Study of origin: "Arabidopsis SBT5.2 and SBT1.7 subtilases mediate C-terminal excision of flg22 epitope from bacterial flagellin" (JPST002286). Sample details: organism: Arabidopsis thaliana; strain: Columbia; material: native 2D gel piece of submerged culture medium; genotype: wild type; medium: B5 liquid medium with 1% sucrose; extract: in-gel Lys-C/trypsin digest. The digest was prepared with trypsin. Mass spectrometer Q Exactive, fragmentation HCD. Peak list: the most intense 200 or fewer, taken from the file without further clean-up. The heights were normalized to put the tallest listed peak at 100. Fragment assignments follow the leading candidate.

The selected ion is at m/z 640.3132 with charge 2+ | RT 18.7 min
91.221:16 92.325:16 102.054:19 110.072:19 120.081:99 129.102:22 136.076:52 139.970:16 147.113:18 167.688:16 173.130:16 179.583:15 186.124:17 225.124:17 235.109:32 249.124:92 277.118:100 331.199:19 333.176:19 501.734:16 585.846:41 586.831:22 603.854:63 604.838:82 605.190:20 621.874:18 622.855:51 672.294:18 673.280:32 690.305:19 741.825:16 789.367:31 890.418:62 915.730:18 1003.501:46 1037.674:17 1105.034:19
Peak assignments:
277.118  b2
120.081  immonium F
249.124  a2
890.418  y8
1003.501  y9
673.280  y6-NH3
789.367  y7
129.102  y1-H2O
690.305  y6
333.176  y3
102.054  immonium E
672.294  y6-H2O
147.113  y1
Shortlist: {"FELTVQNDGEK": "99%"}
Mods: none
Chemical formula: C55H86N14O21
Calculated mass: 1278.6092 Da
Mass error: +2.1 ppm
Explained intensity: 48%
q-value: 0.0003
Neutral mass: 1278.612 Da
Stretches of unproven order: F1-E2, Q6-D8, G9-E10